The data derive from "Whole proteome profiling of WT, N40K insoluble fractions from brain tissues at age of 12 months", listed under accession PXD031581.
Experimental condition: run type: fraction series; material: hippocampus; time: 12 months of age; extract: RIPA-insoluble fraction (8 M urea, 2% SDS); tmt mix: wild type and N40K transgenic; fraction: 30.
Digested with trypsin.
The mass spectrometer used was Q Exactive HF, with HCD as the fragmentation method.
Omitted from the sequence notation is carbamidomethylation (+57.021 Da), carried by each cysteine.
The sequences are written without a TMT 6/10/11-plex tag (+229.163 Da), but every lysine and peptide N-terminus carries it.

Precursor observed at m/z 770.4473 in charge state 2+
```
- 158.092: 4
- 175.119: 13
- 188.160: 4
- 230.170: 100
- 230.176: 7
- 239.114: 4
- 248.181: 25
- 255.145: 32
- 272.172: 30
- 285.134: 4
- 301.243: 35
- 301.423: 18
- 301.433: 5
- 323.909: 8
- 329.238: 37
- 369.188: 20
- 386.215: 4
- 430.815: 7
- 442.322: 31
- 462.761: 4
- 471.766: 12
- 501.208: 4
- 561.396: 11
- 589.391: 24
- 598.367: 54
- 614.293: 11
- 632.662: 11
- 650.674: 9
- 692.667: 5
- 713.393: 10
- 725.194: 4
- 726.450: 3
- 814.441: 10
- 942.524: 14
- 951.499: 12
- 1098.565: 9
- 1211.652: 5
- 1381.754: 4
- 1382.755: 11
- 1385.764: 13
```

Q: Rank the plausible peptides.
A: VLFHTDLVNPR
Confidence: 0.99
Close rivals: none

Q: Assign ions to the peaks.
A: 175.119 (y1) | 272.172 (y2) | 386.215 (y3) | 598.367 (y5) | 713.393 (y6) | 814.441 (y7) | 951.499 (y8) | 1098.565 (y9) | 1211.652 (y10) | 329.238 (b1) | 442.322 (b2) | 589.391 (b3) | 726.450 (b4) | 942.524 (b6) | 471.766 (b6++) | 158.092 (y1-NH3) | 255.145 (y2-NH3) | 369.188 (y3-NH3) | 462.761 (b6-H2O++) | 301.243 (a1) | 561.396 (a3) | 239.114 (internal HT) | 285.134 (internal FH) | 501.208 (internal FHTD) | 230.170 (intact tag)

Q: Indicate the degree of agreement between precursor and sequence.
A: The theoretical value, m/z 770.4459, yields a relative error of +1.8 ppm.

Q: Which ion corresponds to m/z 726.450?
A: Ion: b4. m/z: 726.450. Corresponds to the first 4 residues (VLFH), charge 1+.

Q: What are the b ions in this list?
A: b1, b2, b3, b4 and b6.